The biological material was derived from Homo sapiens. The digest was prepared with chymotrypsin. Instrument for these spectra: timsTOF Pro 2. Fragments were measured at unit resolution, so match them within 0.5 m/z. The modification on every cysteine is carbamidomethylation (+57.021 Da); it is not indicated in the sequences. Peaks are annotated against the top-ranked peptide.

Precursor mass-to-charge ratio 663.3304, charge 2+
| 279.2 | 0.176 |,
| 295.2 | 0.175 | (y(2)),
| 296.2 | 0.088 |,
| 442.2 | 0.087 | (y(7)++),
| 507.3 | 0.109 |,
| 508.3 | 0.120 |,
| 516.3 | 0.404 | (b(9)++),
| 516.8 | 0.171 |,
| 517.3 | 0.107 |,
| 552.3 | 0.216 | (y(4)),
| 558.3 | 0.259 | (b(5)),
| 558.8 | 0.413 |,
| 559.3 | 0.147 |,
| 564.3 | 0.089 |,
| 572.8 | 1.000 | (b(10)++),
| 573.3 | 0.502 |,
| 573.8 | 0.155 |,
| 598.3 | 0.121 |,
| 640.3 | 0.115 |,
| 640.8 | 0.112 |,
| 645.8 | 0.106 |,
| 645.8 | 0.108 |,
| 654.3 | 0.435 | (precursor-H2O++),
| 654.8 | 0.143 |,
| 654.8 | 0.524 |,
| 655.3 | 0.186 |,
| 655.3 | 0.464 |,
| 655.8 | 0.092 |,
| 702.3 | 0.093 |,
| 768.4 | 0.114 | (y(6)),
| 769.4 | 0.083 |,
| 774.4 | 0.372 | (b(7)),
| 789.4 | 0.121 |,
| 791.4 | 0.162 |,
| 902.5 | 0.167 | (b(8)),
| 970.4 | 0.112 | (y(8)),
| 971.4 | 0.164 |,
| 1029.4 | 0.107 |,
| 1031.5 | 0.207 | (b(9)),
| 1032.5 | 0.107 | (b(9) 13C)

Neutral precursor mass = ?
1324.646 Da, which is the difference m/z − 1.00728 multiplied by 2.

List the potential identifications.
KNLSDSEKELY
Confidence: high

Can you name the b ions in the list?
b5, b7, b8, b9 and b10.